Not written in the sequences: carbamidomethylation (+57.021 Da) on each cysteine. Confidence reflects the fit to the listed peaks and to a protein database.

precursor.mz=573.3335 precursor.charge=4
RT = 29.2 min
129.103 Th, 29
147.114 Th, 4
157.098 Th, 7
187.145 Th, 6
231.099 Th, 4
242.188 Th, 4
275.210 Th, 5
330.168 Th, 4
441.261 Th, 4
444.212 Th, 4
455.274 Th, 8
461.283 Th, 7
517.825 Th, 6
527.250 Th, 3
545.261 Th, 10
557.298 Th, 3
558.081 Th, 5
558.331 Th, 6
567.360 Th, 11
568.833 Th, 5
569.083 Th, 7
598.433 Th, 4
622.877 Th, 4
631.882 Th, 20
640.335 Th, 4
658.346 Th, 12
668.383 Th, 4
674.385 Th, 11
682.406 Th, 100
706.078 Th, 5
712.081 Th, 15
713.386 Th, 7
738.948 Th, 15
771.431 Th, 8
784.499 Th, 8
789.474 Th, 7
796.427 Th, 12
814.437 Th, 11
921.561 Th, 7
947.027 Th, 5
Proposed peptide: (+43.01)-LIKEGETITEVIHGEPIIKK
Estimated confidence: firm
Could also be: nothing close
Modifications: carbamylation on the N-terminus; Chemical formula: C103H176N26O32; Precursor mass error: +4.6 ppm; Backbone bonds with an ion: 14 of 19; Protein: Periostin (POSTN, Q15063); Measured neutral mass: 2289.305 Da; Stretches of unproven order: E4-E6, G14-E15, P16-I18
Fragment annotation: 147.114 y1; 275.210 y2; 598.433 y5; 784.499 y7; 921.561 y8; 461.283 y8²⁺; 517.825 y9²⁺; 567.360 y10²⁺; 631.882 y11²⁺; 682.406 y12²⁺; 455.274 y12³⁺; 738.948 y13²⁺; 789.474 y14²⁺; 947.027 y17²⁺; 674.385 y18³⁺; 712.081 y19³⁺; 157.098 b1; 713.386 b6; 814.437 b7; 622.877 y11-H2O²⁺; 796.427 b7-H2O; 129.103 a1; 242.188 a2; 568.833 p-H2O⁴⁺; 569.083 p-NH3⁴⁺; 231.099 internal ET; 330.168 internal TEV; 444.212 internal KEGE

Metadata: Sample from Homo sapiens. Experimental condition: clinical group: histologically normal; time: fetal; material: ovary; extract: basic reversed-phase peptide fractionation; method: basic reversed-phase fractionation, LTQ Orbitrap Velos; fraction: 24. The digesting enzyme was trypsin. Fragmentation mode: HCD.